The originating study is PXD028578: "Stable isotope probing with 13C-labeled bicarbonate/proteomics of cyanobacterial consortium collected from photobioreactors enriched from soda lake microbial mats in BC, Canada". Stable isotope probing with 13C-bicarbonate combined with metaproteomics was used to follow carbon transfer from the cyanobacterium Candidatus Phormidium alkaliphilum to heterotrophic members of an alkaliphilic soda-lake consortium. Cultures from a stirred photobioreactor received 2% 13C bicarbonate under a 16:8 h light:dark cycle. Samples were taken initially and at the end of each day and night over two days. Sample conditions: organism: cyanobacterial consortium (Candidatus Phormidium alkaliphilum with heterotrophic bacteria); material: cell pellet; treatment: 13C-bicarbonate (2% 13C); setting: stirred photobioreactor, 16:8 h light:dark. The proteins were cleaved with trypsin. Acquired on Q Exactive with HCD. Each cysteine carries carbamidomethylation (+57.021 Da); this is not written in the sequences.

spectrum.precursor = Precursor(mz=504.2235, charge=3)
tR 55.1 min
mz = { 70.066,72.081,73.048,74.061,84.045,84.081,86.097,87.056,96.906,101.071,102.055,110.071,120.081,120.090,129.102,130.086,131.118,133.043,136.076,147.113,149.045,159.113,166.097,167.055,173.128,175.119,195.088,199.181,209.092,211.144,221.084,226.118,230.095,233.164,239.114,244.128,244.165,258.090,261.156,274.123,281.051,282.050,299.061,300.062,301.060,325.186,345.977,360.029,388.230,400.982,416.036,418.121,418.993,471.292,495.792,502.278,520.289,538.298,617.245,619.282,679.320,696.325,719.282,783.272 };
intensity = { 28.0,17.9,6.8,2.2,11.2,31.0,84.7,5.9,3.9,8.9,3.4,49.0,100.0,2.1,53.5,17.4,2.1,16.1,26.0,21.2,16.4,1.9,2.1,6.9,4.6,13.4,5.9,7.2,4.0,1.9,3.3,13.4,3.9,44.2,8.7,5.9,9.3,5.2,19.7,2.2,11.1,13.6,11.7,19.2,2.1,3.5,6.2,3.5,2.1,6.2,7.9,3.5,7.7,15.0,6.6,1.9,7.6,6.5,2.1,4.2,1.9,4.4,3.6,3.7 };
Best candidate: FICPCHGSQYNK
Match probability: 90%
Alternative assignments: -
Modifications: only the fixed ones
Intensity explained: 67%
Backbone bonds with an ion: 3 of 11
Residues whose order the peaks leave open: F1-I2, C3-H6, G7-N11
Fragment annotation: 147.113 -> y1; 74.061 -> y1++; 696.325 -> y6; 261.156 -> b2; 129.102 -> y1-H2O; 130.086 -> y1-NH3; 244.128 -> y2-NH3; 617.245 -> b10-NH3++; 233.164 -> a2; 195.088 -> int. HG; 230.095 -> int. CP-CO; 258.090 -> int. CP; 274.123 -> int. IC; 418.121 -> int. CPC; 70.066 -> P immonium; 84.045 -> Q-NH3 immonium; 84.081 -> K-NH3 immonium; 86.097 -> L/I immonium; 87.056 -> N immonium; 101.071 -> Q immonium; 110.071 -> H immonium; 120.081 -> F immonium; 133.043 -> C(cam) immonium; 136.076 -> Y immonium